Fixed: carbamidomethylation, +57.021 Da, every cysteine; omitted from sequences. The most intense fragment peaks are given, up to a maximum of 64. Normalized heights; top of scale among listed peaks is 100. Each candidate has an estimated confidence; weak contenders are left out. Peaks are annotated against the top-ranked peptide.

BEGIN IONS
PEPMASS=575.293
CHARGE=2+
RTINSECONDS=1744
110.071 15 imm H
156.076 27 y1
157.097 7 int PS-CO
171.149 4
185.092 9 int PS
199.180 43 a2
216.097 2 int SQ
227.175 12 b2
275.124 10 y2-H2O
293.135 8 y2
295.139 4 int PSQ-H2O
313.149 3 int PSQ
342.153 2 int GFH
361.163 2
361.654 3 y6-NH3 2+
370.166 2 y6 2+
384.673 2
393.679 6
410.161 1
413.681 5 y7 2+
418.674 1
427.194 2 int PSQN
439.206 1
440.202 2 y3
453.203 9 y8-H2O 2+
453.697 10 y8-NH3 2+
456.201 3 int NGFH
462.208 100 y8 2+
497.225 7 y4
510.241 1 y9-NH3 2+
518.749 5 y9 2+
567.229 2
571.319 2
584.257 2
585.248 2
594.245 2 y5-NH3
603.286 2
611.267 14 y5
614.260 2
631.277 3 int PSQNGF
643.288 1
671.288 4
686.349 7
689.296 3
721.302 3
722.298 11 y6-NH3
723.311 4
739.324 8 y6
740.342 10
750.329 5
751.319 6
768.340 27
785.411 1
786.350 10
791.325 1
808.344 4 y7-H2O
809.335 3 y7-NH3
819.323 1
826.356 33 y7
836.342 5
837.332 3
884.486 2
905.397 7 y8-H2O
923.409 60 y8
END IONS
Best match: LLPSQNGFHH 0.99
Modifications: none | Monoisotopic mass: 1148.5727 Da | Protein's organism: Homo sapiens | Measured neutral mass: 1148.571 Da

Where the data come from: Organism of origin: Homo sapiens. Ions fragmented via HCD.